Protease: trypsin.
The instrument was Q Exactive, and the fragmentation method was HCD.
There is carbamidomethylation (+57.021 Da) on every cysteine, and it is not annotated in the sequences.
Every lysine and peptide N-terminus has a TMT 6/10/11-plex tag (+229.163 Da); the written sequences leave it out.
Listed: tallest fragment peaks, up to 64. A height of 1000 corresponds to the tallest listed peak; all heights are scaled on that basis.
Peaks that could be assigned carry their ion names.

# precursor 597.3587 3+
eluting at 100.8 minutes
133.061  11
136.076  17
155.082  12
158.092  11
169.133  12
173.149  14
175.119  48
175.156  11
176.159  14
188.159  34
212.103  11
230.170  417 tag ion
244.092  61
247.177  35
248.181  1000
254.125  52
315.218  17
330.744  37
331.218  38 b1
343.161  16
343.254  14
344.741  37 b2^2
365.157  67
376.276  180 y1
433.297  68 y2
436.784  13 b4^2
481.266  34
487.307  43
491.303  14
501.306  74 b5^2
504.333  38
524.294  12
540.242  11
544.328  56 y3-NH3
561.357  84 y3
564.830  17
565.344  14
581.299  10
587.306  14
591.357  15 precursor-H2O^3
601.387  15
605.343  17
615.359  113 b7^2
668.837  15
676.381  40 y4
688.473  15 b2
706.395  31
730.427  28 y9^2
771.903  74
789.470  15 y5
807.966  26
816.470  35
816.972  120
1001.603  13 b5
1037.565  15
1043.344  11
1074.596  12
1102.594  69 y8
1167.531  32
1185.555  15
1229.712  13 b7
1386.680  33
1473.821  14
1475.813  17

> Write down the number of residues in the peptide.
Peptide length = 10 residues.

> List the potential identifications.
TKPSELDQGK (0.99)

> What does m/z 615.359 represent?
The ion b7^2 accounts for m/z 615.359: the first 7 residues (TKPSELD), charge 2+.